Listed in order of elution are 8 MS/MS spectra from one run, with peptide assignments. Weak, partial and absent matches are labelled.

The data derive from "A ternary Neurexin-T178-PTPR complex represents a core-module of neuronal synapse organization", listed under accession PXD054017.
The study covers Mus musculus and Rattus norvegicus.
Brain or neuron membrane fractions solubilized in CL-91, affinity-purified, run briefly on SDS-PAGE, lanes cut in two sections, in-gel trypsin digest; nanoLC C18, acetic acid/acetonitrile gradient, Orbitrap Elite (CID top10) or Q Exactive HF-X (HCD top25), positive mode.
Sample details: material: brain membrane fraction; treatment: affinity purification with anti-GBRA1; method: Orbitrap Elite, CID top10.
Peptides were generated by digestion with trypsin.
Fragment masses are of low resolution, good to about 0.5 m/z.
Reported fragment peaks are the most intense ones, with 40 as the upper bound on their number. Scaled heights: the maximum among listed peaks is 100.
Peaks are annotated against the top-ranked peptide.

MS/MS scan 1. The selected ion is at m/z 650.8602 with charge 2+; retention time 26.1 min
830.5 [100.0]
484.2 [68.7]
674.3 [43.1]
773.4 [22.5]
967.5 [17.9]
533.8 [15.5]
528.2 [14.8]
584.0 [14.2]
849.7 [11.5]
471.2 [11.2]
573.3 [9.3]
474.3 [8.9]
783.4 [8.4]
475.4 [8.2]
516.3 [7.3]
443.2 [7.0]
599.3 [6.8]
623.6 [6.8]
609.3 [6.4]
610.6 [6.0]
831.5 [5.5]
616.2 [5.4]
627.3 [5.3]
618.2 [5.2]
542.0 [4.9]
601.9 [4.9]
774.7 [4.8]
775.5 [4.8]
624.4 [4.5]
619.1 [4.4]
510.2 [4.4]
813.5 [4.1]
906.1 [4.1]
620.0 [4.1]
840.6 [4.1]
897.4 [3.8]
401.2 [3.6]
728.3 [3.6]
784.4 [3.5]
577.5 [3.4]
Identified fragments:
ion	m/z
y3 +K[Carbamidomethyl]NR	474.3
y4 +V	573.3
y5 +T	674.3
y6 +V	773.4
y7 +G	830.5
y8 +H	967.5
y8++	484.2
y9++ +V	533.8
b4	471.2
b5 +G	528.2
b6 +V	627.3
b7 +T	728.3
y7-NH3	813.5
b5-H2O	510.2
b6-H2O	609.3
a4	443.2
a6	599.3
y7 iso1	831.5
ID: SFVHGVTVK[Carbamidomethyl]NR
Reliability: fair, 70%

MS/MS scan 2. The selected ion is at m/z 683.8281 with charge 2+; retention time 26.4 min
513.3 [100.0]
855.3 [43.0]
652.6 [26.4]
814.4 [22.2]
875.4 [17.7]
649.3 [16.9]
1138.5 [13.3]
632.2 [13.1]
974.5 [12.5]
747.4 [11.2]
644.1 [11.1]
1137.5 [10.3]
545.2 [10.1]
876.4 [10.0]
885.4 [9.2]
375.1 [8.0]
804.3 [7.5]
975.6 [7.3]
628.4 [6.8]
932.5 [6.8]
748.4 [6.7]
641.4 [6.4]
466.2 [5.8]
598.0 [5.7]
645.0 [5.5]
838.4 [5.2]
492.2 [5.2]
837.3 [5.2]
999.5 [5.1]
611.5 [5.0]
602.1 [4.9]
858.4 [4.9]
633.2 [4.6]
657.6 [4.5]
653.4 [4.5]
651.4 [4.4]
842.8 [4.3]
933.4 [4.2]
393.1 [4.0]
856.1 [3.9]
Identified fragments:
ion	m/z
y5	545.2
y6 +S	632.2
y7 +D	747.4
y8 +Q	875.4
y9 +V	974.5
y10 +Y	1137.5
b3 +[Carbamidomethyl]-ATY	393.1
b4 +V	492.2
y8-NH3	858.4
b3-H2O	375.1
b7-H2O	804.3
y6 iso1	633.2
y7 iso1	748.4
y8 iso1	876.4
y9 iso1	975.6
ID: [Carbamidomethyl]-ATYVQDSPAETK
Reliability: tentative, 60%

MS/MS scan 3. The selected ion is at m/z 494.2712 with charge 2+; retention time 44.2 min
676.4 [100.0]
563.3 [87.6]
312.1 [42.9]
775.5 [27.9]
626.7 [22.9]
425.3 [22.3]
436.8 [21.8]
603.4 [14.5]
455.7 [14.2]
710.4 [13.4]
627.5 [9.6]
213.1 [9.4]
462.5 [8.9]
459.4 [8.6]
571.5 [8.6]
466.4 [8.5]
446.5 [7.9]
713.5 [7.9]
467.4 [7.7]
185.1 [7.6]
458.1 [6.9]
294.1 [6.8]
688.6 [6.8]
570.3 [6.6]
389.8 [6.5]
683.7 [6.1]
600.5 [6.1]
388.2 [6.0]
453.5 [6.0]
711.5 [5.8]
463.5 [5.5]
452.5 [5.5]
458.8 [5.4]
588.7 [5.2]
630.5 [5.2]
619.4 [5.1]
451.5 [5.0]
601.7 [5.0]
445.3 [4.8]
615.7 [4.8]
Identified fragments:
ion	m/z
y5	563.3
y6 +L	676.4
y7 +V	775.5
y7++	388.2
y8++ +P	436.8
b2 +DP	213.1
b3 +V	312.1
b4 +L	425.3
b3-H2O	294.1
a2	185.1
ID: DPVLSTIS[Formyl]K
Reliability: tentative, 40%
Also possible: DPVLS[Formyl]TISK, speculative, 25%; DPVLST[Formyl]ISK, speculative, 25%
The doubt is over which residue is modified.

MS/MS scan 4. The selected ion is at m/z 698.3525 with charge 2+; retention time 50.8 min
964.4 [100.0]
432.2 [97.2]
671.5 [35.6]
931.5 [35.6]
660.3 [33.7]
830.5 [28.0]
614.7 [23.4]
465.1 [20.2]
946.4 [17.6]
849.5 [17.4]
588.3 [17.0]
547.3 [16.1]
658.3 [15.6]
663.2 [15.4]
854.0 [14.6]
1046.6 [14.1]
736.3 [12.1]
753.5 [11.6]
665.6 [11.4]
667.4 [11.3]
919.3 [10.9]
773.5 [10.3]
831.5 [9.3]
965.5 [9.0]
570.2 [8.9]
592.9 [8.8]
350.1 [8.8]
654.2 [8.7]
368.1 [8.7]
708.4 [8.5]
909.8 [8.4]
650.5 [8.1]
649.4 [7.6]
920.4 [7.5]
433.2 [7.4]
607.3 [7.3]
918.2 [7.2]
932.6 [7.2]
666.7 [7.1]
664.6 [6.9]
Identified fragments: -
ID: unidentified

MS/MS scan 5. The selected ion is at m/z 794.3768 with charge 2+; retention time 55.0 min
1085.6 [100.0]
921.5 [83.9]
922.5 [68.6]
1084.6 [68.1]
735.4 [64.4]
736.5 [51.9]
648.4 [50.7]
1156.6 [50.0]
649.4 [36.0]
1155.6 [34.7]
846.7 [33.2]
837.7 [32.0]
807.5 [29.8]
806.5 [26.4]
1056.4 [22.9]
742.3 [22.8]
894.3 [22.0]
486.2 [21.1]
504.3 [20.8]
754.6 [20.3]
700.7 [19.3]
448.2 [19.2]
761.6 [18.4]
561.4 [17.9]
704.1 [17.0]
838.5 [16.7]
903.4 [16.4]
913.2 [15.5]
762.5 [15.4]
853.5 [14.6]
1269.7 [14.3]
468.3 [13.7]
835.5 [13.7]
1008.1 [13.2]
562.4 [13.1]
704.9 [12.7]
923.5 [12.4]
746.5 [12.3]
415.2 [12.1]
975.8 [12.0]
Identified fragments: -
ID: none found

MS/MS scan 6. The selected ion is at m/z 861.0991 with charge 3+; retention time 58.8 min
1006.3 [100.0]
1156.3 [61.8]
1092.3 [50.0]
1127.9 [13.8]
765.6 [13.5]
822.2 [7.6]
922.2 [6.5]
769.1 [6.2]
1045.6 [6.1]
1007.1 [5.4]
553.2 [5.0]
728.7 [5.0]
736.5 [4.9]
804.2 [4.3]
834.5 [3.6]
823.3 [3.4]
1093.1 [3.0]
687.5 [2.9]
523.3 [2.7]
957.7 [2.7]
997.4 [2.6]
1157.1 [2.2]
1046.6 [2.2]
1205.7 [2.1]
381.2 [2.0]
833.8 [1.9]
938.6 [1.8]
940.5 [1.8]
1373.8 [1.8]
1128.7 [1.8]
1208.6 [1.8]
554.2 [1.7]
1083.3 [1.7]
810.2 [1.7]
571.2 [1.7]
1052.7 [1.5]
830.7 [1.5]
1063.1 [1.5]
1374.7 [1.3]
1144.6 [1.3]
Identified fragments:
ion	m/z
y6	736.5
y9 +PPD	1045.6
y9++	523.3
y12 +PAC[Carbamidomethyl]	1373.8
y12++	687.5
y13++ +R	765.6
y14++ +L	822.2
y16++ +EA	922.2
y17++ +A	957.7
y18++ +P	1006.3
y19++ +D[Carbamidomethyl]	1092.3
y19+++	728.7
y20++ +A	1127.9
y21++ +G	1156.3
y22+++ +V	804.2
b13	1208.6
b16++ +PAC[Carbamidomethyl]	769.1
y7-NH3	834.5
b7-H2O	553.2
b7-H2O iso1	554.2
y9 iso1	1046.6
y12 iso1	1374.7
ID: GGGVGAD[Carbamidomethyl]PAEALRPAC[Carbamidomethyl]PPDYTLALR
Reliability: fair, 75%

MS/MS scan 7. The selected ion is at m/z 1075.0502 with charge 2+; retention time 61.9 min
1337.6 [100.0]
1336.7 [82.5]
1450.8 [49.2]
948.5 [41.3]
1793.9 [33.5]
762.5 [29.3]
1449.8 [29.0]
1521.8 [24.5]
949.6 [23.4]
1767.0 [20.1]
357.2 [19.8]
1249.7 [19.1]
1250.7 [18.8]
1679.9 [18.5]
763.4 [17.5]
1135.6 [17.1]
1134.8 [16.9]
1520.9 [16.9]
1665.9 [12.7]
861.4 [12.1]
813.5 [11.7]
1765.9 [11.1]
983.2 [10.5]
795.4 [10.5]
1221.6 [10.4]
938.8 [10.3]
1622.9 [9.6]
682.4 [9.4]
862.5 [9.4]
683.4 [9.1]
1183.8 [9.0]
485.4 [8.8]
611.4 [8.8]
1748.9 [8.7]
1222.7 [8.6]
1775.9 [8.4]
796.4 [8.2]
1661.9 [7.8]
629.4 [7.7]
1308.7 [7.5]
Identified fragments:
ion	m/z
y3 +PLK	357.2
y4 +Q	485.4
y6 +NY	762.5
y7 +V	861.4
y8 +S	948.5
y9 +W	1134.8
y10 +S[Formyl]	1249.7
y11 +S	1336.7
y12 +I	1449.8
y13 +A	1520.9
y16 +SGT	1765.9
y18++ +AQ	983.2
b7	629.4
b9 +AI	813.5
y15-NH3	1661.9
y16-NH3	1748.9
b7-H2O	611.4
b8-H2O	682.4
b9-H2O	795.4
b17-NH3	1775.9
y6 iso1	763.4
y8 iso1	949.6
y10 iso1	1250.7
ID: AIAQSGTAISS[Formyl]WSVNYQPLK
Reliability: fair, 75%
Also possible: AIAQSGTAIS[Formyl]SWSVNYQPLK, speculative, 15%
The doubt is over which residue is modified.

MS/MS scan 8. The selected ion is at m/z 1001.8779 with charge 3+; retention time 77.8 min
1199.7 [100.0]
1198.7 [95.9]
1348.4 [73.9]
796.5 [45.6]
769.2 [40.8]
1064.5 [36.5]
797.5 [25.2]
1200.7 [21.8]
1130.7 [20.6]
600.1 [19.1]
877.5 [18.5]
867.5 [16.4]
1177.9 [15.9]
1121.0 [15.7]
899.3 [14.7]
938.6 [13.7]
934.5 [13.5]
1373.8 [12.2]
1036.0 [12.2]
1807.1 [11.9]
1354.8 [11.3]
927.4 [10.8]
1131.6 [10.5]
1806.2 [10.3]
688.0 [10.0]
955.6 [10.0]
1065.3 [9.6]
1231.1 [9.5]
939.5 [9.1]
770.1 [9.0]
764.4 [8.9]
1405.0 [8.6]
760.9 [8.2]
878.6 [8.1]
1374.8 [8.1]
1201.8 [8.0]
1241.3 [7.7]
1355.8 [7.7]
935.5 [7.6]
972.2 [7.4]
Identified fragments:
ion	m/z
y7	796.5
y8 +A	867.5
y9 +A	938.6
y11 +PY	1198.7
y11++	600.1
y13 +GV	1354.8
y19++	1036.0
y20++ +G	1064.5
y21++ +L	1121.0
y26+++	927.4
b7	764.4
b8 +L	877.5
b9 +G	934.5
b11 +PV	1130.7
b13 +DQ	1373.8
b14++ +Y	769.2
y7 iso1	797.5
b8 iso1	878.6
b9 iso1	935.5
y9 iso1	939.5
b11 iso1	1131.6
b13 iso1	1374.8
ID: [Formyl]-VPLPSEILGPVDQYLGVPYAAPPIGEKR
Reliability: speculative, 30%
Also possible: VPLPS[Formyl]EILGPVDQYLGVPYAAPPIGEKR, speculative, 5%
The doubt is over which residue is modified.